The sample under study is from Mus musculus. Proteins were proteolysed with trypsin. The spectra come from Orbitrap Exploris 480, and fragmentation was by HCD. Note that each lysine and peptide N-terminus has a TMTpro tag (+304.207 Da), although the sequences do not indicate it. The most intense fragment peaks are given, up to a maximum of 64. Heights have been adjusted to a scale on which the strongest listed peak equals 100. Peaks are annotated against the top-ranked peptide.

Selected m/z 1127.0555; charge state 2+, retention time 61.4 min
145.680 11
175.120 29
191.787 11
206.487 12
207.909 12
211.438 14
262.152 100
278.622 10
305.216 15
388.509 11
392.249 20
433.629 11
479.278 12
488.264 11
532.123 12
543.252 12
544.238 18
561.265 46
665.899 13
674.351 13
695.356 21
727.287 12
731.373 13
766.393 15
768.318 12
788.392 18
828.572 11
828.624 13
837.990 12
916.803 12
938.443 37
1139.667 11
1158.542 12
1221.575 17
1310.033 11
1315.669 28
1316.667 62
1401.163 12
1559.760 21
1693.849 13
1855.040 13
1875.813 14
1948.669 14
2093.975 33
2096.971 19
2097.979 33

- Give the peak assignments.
  175.120 y(1), 262.152 y(2), 305.216 intact tag, 392.249 b(1), 479.278 b(2), 543.252 y(5)-H2O, 544.238 y(5)-NH3, 561.265 y(5), 674.351 y(6), 695.356 b(4), 731.373 y(7), 766.393 b(5), 788.392 y(8), 938.443 b(7), 1315.669 y(15)

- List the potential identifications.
  SSSEAGDGSGVGAVGGIPSDSR
Posterior probability: 0.99

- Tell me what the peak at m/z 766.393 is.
  The annotation at m/z 766.393 is b(5), which stands for the first 5 residues (SSSEA), charge 1+.

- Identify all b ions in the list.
  b1, b2, b4, b5 and b7.

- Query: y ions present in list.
  y1, y2, y5, y6, y7, y8 and y15.